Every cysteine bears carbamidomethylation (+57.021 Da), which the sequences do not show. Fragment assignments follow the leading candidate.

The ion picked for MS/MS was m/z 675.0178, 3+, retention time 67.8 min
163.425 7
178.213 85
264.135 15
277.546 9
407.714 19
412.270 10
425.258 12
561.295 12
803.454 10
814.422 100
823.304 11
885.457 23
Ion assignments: 425.258 -> y3 +LHR, 814.422 -> y6 +PEY, 407.714 -> y6++, 885.457 -> y7 +A, 561.295 -> b8-NH3++, 264.135 -> a2
Peptide call: QYYTLLNK[+114.0429]APEYLHR
P(correct): 60%
Alternative assignments: none found
Observed mass: 2022.032 Da

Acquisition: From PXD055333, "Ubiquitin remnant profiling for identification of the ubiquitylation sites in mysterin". Sample: Homo sapiens. Digestion protease: trypsin. The instrument in this experiment was Orbitrap Fusion Lumos; ions were fragmented by HCD.